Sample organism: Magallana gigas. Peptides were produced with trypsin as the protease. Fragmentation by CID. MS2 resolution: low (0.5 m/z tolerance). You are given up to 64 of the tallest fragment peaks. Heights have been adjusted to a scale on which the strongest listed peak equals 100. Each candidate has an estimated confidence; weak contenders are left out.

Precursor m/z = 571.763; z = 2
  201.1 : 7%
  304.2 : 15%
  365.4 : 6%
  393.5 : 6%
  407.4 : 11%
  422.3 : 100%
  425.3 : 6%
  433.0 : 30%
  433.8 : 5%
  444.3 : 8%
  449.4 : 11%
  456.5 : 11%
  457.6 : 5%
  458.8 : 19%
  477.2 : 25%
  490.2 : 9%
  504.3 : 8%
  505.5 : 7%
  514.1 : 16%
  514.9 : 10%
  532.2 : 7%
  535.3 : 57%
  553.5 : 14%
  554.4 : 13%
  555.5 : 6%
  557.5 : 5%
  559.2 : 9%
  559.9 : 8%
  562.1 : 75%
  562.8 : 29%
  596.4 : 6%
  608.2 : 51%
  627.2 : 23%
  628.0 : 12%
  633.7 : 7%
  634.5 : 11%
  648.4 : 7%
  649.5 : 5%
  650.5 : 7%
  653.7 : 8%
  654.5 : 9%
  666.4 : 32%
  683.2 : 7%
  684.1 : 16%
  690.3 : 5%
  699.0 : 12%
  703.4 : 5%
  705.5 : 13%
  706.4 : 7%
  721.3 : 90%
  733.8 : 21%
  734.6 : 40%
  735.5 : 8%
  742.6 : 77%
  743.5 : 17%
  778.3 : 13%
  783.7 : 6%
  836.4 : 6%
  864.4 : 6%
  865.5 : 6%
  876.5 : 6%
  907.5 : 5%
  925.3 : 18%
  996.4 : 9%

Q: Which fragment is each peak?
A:
365.4	y3 +FAK
422.3	y4 +G
535.3	y5 +L
666.4	y6 +M
458.8	y8++ +SY
477.2	b4
608.2	b5 +M
721.3	b6 +L
778.3	b7 +G
925.3	b8 +F
996.4	b9 +A
201.1	y2-NH3
648.4	y6-H2O
703.4	b6-H2O
907.5	b8-H2O

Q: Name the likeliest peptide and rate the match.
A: [-17.0265]-QDSYMLGFAK, probability 0.99

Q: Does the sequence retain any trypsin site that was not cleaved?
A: None.

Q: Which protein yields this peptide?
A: ADP/ATP translocase (CGI_10025401, K1R0Y9), residues 105 to 114 (not unique: other genes encoding it, 3).

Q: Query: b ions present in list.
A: b4, b5, b6, b7, b8 and b9.

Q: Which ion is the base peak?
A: m/z: 422.3 | Ion: y4 | Description: the last 4 residues (GFAK), charge 1+